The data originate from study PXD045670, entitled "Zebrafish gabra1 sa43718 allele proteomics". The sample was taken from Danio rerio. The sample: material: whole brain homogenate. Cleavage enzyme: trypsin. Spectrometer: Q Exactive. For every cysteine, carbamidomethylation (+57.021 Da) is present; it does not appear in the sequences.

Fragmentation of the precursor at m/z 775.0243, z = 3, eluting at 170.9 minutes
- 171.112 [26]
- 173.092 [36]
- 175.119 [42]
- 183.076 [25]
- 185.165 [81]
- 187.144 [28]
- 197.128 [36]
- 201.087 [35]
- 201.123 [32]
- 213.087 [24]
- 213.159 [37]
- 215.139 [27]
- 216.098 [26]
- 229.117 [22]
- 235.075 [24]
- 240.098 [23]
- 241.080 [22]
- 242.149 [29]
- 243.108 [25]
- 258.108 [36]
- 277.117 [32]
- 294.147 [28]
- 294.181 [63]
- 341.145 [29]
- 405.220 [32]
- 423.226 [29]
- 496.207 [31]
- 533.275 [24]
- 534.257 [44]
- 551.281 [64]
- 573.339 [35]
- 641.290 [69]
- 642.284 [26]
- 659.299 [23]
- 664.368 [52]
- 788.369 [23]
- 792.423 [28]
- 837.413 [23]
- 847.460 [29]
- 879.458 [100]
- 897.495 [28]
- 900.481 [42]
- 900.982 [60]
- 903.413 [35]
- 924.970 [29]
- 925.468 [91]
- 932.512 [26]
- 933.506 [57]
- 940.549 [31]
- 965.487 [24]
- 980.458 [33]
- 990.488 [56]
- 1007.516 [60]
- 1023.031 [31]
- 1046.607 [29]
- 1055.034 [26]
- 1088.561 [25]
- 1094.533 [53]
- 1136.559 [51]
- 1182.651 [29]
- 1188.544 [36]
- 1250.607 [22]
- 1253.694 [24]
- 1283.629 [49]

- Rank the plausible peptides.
  EAASSNVFSM[Oxidation]FEQSQIQEFK
Assignment confidence: secure

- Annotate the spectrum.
  173.092,a_2
183.076,b_2-H2O
201.087,b_2
294.181,y_2
341.145,b_4-H2O
423.226,y_3
533.275,y_4-H2O
534.257,y_4-NH3
551.281,y_4
641.290,b_7-H2O
659.299,b_7
664.368,y_5
792.423,y_6
879.458,y_7
990.488,y_8-NH3
1007.516,y_8
1136.559,y_9
1283.629,y_10

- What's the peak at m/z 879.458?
  Ion y_7 is the peak at m/z 879.458: the last 7 residues (SQIQEFK), charge 1+.

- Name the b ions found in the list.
  b2 and b7.

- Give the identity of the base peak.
  Peak at m/z 879.458, assigned y_7: the last 7 residues (SQIQEFK), charge 1+.

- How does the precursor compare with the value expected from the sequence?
  Error +1.6 ppm vs. calculated m/z 775.0231.